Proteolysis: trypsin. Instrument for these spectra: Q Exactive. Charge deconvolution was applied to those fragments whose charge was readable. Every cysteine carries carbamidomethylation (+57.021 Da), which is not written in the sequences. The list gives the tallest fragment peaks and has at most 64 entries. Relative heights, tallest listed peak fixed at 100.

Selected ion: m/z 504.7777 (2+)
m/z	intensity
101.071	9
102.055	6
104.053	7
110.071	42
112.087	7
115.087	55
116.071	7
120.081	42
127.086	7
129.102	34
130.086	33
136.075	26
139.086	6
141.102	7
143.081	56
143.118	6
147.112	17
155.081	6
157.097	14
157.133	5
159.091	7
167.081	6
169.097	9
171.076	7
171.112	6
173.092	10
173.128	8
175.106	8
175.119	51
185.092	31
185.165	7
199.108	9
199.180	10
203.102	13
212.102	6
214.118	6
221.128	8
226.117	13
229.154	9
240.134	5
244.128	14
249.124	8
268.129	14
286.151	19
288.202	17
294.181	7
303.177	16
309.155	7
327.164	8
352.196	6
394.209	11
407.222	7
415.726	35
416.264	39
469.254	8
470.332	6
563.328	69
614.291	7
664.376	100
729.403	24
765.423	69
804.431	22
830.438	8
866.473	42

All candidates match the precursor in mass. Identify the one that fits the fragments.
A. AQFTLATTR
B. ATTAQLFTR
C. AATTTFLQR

C, peptide AATTTFLQR.

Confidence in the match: almost certain, 99%
Fragment assignments: 101.071 -> Q immonium, 112.087 -> R-NH3 immonium, 115.087 -> a_2, 120.081 -> F immonium, 143.081 -> b_2, 155.081 -> internal AT-H2O, 173.092 -> internal AT, 175.106 -> internal TT-CO, 175.119 -> y_1, 185.092 -> internal TT-H2O, 203.102 -> internal TT, 221.128 -> internal TF-CO, 226.117 -> b_3-H2O, 244.128 -> b_3, 249.124 -> internal TF, 286.151 -> y_2-NH3, 303.177 -> y_2, 327.164 -> b_4-H2O, 416.264 -> y_3, 469.254 -> y_8 2+, 563.328 -> y_4, 664.376 -> y_5, 765.423 -> y_6, 866.473 -> y_7